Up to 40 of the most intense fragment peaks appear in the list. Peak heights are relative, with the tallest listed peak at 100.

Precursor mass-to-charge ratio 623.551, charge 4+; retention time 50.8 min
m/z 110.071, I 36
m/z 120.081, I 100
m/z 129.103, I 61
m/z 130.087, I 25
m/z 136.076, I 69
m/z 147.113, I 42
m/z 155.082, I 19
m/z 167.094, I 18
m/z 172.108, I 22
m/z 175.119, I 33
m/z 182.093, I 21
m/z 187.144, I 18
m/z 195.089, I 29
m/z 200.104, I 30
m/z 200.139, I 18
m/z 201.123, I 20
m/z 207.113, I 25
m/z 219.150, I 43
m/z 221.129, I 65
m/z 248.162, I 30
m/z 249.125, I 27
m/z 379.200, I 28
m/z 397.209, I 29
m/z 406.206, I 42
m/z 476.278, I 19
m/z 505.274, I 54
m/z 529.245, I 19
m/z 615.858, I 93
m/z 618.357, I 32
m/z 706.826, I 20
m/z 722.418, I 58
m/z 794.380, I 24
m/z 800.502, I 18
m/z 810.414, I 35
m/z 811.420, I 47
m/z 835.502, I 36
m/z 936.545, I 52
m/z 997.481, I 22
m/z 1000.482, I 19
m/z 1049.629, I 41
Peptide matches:
  GHNDVVTAIAAPIDNSPYIVSGSR, carrying a calcium ion in place of two protons (+37.947 Da) at an undetermined site 0.40
Observed mass: 2490.175 Da
Identified fragments:
m/z 110.071, I 36, annotation immonium H
m/z 120.081, I 100, annotation ?
m/z 129.103, I 61, annotation ?
m/z 130.087, I 25, annotation ?
m/z 136.076, I 69, annotation immonium Y
m/z 147.113, I 42, annotation ?
m/z 155.082, I 19, annotation ?
m/z 167.094, I 18, annotation a2
m/z 172.108, I 22, annotation ?
m/z 175.119, I 33, annotation y1
m/z 182.093, I 21, annotation ?
m/z 187.144, I 18, annotation ?
m/z 195.089, I 29, annotation b2
m/z 200.104, I 30, annotation ?
m/z 200.139, I 18, annotation ?
m/z 201.123, I 20, annotation ?
m/z 207.113, I 25, annotation ?
m/z 219.150, I 43, annotation ?
m/z 221.129, I 65, annotation ?
m/z 248.162, I 30, annotation ?
m/z 249.125, I 27, annotation ?
m/z 379.200, I 28, annotation ?
m/z 397.209, I 29, annotation ?
m/z 406.206, I 42, annotation y4
m/z 476.278, I 19, annotation ?
m/z 505.274, I 54, annotation y5
m/z 529.245, I 19, annotation ?
m/z 615.858, I 93, annotation ?
m/z 618.357, I 32, annotation y6
m/z 706.826, I 20, annotation b14++
m/z 722.418, I 58, annotation ?
m/z 794.380, I 24, annotation b8
m/z 800.502, I 18, annotation ?
m/z 810.414, I 35, annotation ?
m/z 811.420, I 47, annotation ?
m/z 835.502, I 36, annotation ?
m/z 936.545, I 52, annotation ?
m/z 997.481, I 22, annotation ?
m/z 1000.482, I 19, annotation ?
m/z 1049.629, I 41, annotation ?

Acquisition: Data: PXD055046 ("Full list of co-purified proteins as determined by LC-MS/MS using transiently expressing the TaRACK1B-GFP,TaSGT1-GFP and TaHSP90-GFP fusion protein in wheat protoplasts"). Sample: Triticum aestivum. Experimental condition: material: protoplasts; genotype: transient expression of TaSGT1-GFP; treatment: bait TaSGT1-GFP; time: 16 h after transfection; extract: immunoprecipitation eluate. Digestion protease: trypsin. The method of fragmentation was HCD.